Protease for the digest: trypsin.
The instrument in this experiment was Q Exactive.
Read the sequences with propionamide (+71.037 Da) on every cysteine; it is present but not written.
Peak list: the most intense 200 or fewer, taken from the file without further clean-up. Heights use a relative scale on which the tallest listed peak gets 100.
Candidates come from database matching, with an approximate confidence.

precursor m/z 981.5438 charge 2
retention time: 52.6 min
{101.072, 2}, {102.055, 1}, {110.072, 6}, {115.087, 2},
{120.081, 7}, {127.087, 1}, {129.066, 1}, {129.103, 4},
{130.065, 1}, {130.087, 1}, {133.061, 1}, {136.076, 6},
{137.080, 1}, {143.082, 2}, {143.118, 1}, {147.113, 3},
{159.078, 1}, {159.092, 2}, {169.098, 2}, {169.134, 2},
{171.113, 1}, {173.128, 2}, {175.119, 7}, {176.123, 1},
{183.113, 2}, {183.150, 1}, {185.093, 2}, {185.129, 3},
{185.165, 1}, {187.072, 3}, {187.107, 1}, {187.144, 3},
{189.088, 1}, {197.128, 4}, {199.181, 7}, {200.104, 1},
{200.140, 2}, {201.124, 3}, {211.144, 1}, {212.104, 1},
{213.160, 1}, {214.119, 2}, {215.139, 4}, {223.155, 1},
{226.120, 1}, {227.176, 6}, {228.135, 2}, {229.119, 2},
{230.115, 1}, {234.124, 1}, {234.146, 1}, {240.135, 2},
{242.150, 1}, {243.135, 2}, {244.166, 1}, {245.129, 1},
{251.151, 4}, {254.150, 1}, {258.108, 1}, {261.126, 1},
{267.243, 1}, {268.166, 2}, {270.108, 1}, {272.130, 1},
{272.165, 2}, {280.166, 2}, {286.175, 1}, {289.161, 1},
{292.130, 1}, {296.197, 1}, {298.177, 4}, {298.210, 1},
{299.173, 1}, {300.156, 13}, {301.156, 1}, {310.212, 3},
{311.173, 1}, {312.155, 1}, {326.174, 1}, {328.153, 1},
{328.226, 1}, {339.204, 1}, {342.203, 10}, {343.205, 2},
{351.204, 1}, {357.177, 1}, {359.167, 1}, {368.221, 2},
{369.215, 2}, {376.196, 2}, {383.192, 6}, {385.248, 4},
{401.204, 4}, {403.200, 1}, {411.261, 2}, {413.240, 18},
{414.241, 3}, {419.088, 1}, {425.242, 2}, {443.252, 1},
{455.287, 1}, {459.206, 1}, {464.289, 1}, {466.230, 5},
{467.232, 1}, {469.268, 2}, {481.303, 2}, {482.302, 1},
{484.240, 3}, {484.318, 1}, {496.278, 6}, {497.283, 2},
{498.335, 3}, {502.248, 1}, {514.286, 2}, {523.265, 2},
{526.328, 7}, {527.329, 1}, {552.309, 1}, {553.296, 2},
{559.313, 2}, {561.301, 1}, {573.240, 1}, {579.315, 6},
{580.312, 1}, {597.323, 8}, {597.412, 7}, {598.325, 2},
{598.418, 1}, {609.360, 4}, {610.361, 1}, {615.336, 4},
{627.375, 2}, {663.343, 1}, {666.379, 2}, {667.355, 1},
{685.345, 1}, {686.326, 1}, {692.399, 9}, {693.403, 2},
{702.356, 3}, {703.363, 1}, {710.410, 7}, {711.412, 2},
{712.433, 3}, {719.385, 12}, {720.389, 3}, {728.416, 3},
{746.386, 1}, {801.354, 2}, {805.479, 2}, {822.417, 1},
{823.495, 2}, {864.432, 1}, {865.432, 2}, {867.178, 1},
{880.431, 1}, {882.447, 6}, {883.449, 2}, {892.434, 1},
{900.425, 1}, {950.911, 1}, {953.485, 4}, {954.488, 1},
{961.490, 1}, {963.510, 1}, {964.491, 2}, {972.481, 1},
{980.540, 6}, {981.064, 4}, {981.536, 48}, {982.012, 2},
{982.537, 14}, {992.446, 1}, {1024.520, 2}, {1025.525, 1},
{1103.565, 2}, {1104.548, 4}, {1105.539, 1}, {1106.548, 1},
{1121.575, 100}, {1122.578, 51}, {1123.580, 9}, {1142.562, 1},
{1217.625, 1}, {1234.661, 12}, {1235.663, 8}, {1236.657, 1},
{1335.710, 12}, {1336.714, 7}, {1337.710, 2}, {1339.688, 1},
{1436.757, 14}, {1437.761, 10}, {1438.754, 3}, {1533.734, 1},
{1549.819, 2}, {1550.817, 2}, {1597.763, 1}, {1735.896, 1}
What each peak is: 175.12 y1; 289.16 y2; 376.20 y3; 523.27 y4; 719.39 y6; 882.45 y7; 953.49 y8; 1024.52 y9; 1121.58 y10; 1234.66 y11; 1335.71 y12; 1436.76 y13; 1735.90 y16; 227.18 b2; 342.20 b3; 413.24 b4; 526.33 b5; 627.38 b6; 728.42 b7; 359.17 y3-NH3; 702.36 y6-NH3; 864.43 y7-H2O; 1103.57 y10-H2O; 1104.55 y10-NH3; 1217.63 y11-NH3; 609.36 b6-H2O; 710.41 b7-H2O; 823.50 b8-H2O; 199.18 a2; 385.25 a4; 981.54 prec(2+); 115.09 int AA-CO; 143.08 int AA; 159.08 int DA-CO; 169.10 int PA; 169.13 int PV-CO; 183.15 int LP-CO; 185.13 int AL; 187.07 int DA; 187.14 int LT-CO; 197.13 int PV; 201.12 int ID-CO; 211.14 int LP; 215.14 int LT; 229.12 int ID; 240.14 int PAA; 261.13 int YP; 268.17 int ALT-H2O; 286.18 int ALT; 300.16 int IDA; 401.20 int DALT; 403.20 int PAAY; 120.08 imm(F); 136.08 imm(Y); 137.08 imm(Y) iso1; 176.12 y1 iso1; 301.16 int IDA iso1; 343.21 b3 iso1; 414.24 b4 iso1; 527.33 b5 iso1; 610.36 b6-H2O iso1; 703.36 y6-NH3 iso1; 711.41 b7-H2O iso1; 720.39 y6 iso1; 883.45 y7 iso1; 954.49 y8 iso1; 1025.53 y9 iso1; 1122.58 y10 iso1; 1123.58 y10 iso2; 1235.66 y11 iso1; 1236.66 y11 iso2; 1336.71 y12 iso1; 1337.71 y12 iso2; 1437.76 y13 iso1; 1438.75 y13 iso2
Possible peptides:
#1 LIDALTTLPAAYPVFSNR (99%)
Modifications: none
Molecular formula: C91H144N22O26
Matched intensity: 69%
Bonds covered: 15 of 17
Residues the ladder does not order: P13-V14